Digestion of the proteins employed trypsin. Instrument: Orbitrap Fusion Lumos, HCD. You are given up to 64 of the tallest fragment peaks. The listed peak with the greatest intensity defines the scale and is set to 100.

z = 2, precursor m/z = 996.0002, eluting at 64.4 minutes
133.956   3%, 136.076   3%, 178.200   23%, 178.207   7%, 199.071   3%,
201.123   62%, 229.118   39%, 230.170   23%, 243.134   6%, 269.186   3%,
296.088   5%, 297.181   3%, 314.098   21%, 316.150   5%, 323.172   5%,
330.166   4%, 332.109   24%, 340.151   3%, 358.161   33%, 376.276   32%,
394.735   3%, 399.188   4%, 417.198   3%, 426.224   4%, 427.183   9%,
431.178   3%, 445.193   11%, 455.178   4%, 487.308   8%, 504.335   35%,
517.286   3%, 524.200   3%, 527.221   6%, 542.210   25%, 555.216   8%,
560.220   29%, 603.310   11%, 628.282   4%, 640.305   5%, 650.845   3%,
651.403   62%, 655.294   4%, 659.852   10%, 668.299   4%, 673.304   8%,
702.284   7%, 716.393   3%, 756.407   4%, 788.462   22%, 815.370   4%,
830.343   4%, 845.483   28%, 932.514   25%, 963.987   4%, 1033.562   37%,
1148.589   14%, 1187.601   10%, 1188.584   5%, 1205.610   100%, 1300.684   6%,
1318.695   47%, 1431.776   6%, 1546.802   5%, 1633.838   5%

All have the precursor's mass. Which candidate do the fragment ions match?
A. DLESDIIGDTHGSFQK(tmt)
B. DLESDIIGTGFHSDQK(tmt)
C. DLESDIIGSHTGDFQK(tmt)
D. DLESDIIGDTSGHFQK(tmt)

Answer: D
Tally of matched b and y ions: 19 for A, 16 for B, 17 for C and 21 for D.

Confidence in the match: 99%
Interpreted peaks:
- 201.123: a2
- 229.118: b2
- 230.170: cleaved tag
- 243.134: internal LE
- 314.098: internal ESD-H2O
- 316.150: internal SDI
- 330.166: a3
- 332.109: internal ESD
- 340.151: b3-H2O
- 358.161: b3
- 376.276: y1
- 417.198: a4
- 427.183: b4-H2O
- 445.193: b4
- 487.308: y2-NH3
- 504.335: y2
- 542.210: b5-H2O
- 560.220: b5
- 603.310: y9++
- 650.845: y10-H2O++
- 651.403: y3
- 655.294: b6-H2O
- 659.852: y10++
- 673.304: b6
- 716.393: y11++
- 788.462: y4
- 845.483: y5
- 932.514: y6
- 1033.562: y7
- 1148.589: y8
- 1187.601: y9-H2O
- 1188.584: y9-NH3
- 1205.610: y9
- 1300.684: y10-H2O
- 1318.695: y10
- 1431.776: y11
- 1546.802: y12
- 1633.838: y13